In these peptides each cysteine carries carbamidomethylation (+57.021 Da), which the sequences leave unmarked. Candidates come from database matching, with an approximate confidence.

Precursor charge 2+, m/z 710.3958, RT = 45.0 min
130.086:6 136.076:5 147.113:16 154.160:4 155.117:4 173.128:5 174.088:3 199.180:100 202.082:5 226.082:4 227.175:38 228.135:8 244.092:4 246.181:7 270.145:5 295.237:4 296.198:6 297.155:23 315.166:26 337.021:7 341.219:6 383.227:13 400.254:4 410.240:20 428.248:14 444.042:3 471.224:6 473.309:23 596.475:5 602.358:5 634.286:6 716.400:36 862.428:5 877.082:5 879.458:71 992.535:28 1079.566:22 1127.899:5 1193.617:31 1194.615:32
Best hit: ILNSLYNENLVK, 99%
Formula: C64H106N16O20; Bonds covered: 9 of 11; Organism: Homo sapiens; Order taken from the database: N9-L10
Marked peaks: 130.09: y1-17, 136.08: imm Y, 147.11: y1, 174.09: internal NS-28, 199.18: a2, 202.08: internal NS, 226.08: internal NE-18, 227.18: b2, 228.14: internal LN, 244.09: internal NE, 246.18: y2, 297.16: internal LNS-18, 315.17: internal LNS, 341.22: b3, 400.25: a4, 410.24: b4-18, 428.25: b4, 473.31: y4, 602.36: y5, 716.40: y6, 862.43: y7-17, 879.46: y7, 992.54: y8, 1079.57: y9, 1193.62: y10, 1194.62: y10+i

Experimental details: The sample was sourced from Homo sapiens. Fragment ions were generated by HCD.